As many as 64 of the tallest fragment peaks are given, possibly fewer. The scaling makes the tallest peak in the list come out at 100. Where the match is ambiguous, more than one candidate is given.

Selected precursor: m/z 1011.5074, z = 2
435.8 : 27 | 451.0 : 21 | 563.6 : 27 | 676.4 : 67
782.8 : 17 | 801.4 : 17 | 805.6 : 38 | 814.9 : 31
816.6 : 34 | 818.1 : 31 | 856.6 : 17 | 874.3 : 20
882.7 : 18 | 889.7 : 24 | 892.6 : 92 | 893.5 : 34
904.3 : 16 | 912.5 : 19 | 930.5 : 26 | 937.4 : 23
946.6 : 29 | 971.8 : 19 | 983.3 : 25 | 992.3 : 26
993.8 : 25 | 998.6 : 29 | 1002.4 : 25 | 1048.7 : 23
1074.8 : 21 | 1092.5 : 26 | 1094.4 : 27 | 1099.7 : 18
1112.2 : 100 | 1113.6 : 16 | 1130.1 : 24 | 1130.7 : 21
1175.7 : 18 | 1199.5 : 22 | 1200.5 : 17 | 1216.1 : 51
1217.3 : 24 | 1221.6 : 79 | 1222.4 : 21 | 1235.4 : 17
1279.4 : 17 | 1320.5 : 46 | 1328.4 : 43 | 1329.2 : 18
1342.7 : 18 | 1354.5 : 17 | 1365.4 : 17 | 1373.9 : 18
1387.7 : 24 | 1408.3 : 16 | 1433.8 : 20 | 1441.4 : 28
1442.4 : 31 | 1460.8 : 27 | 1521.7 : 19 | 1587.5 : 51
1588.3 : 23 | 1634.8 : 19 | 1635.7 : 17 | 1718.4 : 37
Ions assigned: [(676.4, "y5"), (805.6, "y6 +E"), (892.6, "y7 +S"), (1092.5, "y9 +TV"), (1221.6, "y10 +E"), (1320.5, "y11 +V"), (1433.8, "y12 +L"), (801.4, "b7"), (930.5, "b8 +E"), (1130.7, "b10 +TV"), (912.5, "b8-H2O"), (1199.5, "b11-H2O"), (1002.4, "p-H2O^2"), (893.5, "y7+i"), (1200.5, "b11-H2O+i")]
Top candidate: SLDWSLVETVSELQMER (confidence 0.99)
Calculated monoisotopic mass: 2020.9776 Da | Precursor mass error: +11.2 ppm | Backbone bonds with an ion: 7 of 16 | From protein: Ras-associated and pleckstrin homology domains-containing protein 1 (RAPH1, Q70E73) | Cleavage: one end was not made by the enzyme | Residues whose order the peaks leave open: S1-S5, T9-V10, L13-R17

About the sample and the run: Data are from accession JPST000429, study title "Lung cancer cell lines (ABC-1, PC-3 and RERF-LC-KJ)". Sample: Homo sapiens. enzyme=trypsin. Note that the data were acquired on LTQ Orbitrap with CID fragmentation. Fragment masses are of low resolution, good to about 0.5 m/z.